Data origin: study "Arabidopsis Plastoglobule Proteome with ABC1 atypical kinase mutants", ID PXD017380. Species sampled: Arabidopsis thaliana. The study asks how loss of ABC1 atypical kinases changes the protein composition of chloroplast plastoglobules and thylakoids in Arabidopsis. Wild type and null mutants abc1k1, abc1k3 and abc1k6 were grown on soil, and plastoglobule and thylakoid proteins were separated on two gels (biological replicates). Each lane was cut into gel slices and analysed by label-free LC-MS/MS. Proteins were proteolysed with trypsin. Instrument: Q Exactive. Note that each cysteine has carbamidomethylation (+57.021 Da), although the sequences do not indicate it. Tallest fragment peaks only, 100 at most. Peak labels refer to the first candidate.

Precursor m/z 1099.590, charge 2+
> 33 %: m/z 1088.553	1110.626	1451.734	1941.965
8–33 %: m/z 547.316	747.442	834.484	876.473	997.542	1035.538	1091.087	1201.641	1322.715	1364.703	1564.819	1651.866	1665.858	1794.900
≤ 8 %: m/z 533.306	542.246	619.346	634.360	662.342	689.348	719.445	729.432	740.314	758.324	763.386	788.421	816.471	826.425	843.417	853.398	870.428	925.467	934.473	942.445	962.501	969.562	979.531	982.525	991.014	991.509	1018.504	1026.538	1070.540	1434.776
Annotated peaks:
mz,ion
547.316,y(5)
662.342,y(6)
763.386,y(7)
876.473,y(8)
991.509,y(9)
1088.553,y(10)
1201.641,y(11)
1364.703,y(12)
1451.734,y(13)
1564.819,y(14)
1665.858,y(15)
1794.900,y(16)
1941.965,y(17)
1035.538,y(18)++
533.306,b(4)
634.360,b(5)
747.442,b(6)
834.484,b(7)
997.542,b(8)
1110.626,b(9)
1322.715,b(11)
1651.866,b(14)
826.425,b(14)++
934.473,b(16)++
991.014,b(17)++
1026.538,b(18)++
1070.540,y(10)-H2O
962.501,y(17)-H2O++
729.432,b(6)-H2O
816.471,b(7)-H2O
979.531,b(8)-H2O
925.467,b(16)-H2O++
719.445,a(6)
1091.087,precursor-NH3++
542.246,internal PDLTD
Best match: KKFETLSYLPDLTDSELAK
ID confidence: confident, 99%
Other possibilities: none close
Modifications: none | Cleavages seen: 17 of 18 | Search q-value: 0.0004 | Order not shown by the fragments: S15-E16